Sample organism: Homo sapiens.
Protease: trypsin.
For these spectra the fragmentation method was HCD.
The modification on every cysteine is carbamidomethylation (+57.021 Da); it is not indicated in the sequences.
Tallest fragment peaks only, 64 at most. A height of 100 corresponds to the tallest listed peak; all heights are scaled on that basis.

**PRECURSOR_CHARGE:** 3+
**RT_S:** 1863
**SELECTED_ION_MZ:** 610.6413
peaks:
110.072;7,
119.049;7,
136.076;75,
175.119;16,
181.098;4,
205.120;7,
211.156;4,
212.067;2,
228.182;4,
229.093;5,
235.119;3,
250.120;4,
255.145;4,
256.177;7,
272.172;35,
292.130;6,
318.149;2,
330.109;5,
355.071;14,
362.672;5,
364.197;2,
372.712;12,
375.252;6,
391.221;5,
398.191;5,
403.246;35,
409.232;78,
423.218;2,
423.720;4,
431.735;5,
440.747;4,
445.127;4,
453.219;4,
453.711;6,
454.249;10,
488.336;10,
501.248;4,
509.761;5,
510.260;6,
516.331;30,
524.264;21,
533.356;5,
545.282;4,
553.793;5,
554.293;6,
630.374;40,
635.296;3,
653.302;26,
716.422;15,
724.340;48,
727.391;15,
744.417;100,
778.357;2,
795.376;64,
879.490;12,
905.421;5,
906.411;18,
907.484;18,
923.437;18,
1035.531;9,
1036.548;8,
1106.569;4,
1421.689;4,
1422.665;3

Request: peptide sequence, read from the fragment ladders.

Taking the precursor at m/z 610.6413 with its charge of 3+, we get a neutral mass of 1828.902 Da.

y-ion series, C-terminus onward, starting at 19.018 (water plus a proton):
y1 175.119: +156.101 = R
y2 272.172: +97.053 = P
y3 409.232: +137.060 = H
y4 524.264: +115.032 = D
y5 653.302: +129.038 = E
y6 724.340: +71.038 = A
y7 795.376: +71.036 = A
y8 923.437: +128.061 = Q
MH+ minus the last y ion: 906.47 = a stretch that the mass alone does not identify

Beginning at a proton (1.007), read the b ions from the N-terminus:
b2 256.177: +255.170 = perhaps R + V (order unknown)
b3 403.246: +147.069 = F
b4 516.331: +113.085 = L/I
b5 630.374: +114.043 = N
b6 744.417: +114.043 = N
b7 907.484: +163.067 = Y
b8 1035.531: +128.047 = Q
b9 1106.569: +71.038 = A
b? 1421.689: +315.120 = perhaps E + W (order unknown)
The whole peptide (MH+ - H2O) lies 390.21 above the last b ion, matching a stretch that the mass alone does not identify

Reading, N- to C-terminus: <255.170>FLNNYQAAEDHPR (unresolved stretches are given as masses). L stands for leucine or isoleucine, which have the same mass.

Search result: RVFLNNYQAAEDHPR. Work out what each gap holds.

Gap 255.170 -> RV (255.170)
Peptide mass: 1828.897 Da (calculated).

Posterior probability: 99%
Annotated peaks:
ion	m/z
imm. H	110.072
imm. Y	136.076
y1	175.119
y3^2	205.120
a2	228.182
int. NN	229.093
int. HP	235.119
y2-17	255.145
b2	256.177
y2	272.172
int. YQ	292.130
y5-18^2	318.149
y6^2	362.672
b6-17^2	364.197
b6^2	372.712
a3	375.252
y3-18	391.221
y7^2	398.191
b3	403.246
y3	409.232
y8-18^2	453.219
y8-17^2	453.711
a4	488.336
b8-17^2	509.761
b8-17^2 isotope	510.260
b4	516.331
y4	524.264
b9-17^2	545.282
b9^2	553.793
b9^2 isotope	554.293
b5	630.374
y5-18	635.296
y5	653.302
a6	716.422
y6	724.340
b6-17	727.391
b6	744.417
y7-17	778.357
y7	795.376
a7	879.490
y8-18	905.421
y8-17	906.411
b7	907.484
y8	923.437
b8	1035.531
b9	1106.569
b12	1421.689